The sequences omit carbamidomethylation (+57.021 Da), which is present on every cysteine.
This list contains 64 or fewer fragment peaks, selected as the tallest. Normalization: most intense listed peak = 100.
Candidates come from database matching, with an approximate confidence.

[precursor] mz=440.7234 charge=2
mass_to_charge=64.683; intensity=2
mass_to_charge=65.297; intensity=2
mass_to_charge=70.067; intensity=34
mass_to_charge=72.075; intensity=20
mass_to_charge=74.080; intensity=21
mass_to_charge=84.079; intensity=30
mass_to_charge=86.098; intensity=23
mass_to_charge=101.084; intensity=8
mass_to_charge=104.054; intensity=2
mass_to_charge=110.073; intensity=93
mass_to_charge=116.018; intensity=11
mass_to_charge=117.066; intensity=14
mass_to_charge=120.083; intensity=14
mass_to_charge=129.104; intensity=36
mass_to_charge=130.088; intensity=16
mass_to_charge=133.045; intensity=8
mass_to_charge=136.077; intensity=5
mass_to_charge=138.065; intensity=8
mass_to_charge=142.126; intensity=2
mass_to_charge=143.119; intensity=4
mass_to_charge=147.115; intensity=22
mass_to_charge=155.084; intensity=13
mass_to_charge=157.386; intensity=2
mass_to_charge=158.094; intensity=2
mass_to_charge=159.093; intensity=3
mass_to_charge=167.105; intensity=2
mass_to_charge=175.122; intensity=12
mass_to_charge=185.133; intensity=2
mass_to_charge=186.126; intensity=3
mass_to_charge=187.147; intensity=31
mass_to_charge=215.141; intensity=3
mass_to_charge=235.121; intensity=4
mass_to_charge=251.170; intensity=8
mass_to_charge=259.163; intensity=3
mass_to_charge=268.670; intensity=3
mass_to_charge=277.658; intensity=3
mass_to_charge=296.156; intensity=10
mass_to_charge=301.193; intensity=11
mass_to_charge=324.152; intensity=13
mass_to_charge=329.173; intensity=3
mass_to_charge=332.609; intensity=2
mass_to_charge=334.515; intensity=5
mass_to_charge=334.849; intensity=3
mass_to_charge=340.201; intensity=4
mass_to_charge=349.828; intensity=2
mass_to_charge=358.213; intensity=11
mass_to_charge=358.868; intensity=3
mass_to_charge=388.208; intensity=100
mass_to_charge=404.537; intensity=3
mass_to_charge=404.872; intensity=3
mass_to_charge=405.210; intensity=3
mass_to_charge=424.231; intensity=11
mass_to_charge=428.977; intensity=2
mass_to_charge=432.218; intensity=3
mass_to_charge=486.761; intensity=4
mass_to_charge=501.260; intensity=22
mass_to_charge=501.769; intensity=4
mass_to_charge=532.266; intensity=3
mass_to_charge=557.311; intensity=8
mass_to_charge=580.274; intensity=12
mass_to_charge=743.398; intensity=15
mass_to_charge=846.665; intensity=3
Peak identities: imm P at 70.067, imm H at 110.073, y1-H2O+ at 129.104, y1-NH3+ at 130.088, y1+ at 147.115, imm W at 159.093, y2-H2O+ at 186.126, a2+ at 296.156, y3+ at 301.193, b2+ at 324.152, y4-H2O+ at 340.201, y4+ at 358.213, parent-NH3++ at 432.218, y6+ at 557.311, b5+ at 580.274, y7+ at 743.398
Peptide call: HWQAGPGK [99%]
Intensity explained: 40%; Bonds covered: 5 of 7; From protein: Aldehyde reductase YahK (yahK, P75691); Residues: 169-176; Protein's organism: Escherichia coli; Measured neutral mass: 879.432 Da; Residues whose order the peaks leave open: Q3-A4, P6-G7

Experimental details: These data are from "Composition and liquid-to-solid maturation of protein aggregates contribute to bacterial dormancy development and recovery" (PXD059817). The sample analysed here came from Escherichia coli. Sample conditions: material: cells; extract: insoluble protein aggregates (detergent-washed pellet). Peptides were produced with trypsin as the protease. What were the spectra measured on? Q Exactive HF.